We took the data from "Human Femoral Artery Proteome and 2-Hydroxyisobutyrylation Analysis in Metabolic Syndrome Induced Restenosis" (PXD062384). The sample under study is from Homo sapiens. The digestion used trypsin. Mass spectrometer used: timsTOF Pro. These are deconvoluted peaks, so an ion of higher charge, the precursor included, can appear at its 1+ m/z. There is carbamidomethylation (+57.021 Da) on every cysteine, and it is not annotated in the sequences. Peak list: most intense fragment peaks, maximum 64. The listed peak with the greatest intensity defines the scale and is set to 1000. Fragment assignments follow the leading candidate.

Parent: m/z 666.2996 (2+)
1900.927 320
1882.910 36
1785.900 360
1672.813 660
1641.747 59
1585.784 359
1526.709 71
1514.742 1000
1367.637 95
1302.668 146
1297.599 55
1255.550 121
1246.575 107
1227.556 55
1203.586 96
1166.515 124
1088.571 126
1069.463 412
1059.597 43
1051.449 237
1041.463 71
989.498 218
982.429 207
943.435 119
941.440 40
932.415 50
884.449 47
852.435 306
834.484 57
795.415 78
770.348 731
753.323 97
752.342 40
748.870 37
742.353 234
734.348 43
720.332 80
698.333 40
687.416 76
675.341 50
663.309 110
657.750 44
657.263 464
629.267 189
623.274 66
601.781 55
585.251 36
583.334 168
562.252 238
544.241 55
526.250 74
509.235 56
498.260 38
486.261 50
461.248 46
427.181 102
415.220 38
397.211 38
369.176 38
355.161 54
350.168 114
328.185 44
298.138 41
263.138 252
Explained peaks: y2 +PF 263.14, y3 +S 350.17, y5 +PD 562.25, y6 +I 675.34, y8 +EH 941.44, b5 657.26, b6 +I 770.35, b8 +PD 982.43, b9 +S 1069.46, b10 +P 1166.52, y5-18 544.24, b6-18 752.34, b6-17 753.32, b9-18 1051.45, a5 629.27, a6 742.35, a9 1041.46, EEHI internal 509.24
What it could be:
1. FNEEHIPDSPF | 98%
PTMs: none
Backbone bonds with an ion: 6 of 10
Protein match: Filamin-A (FLNA, P21333)
Location: 2311-2321
Species: Homo sapiens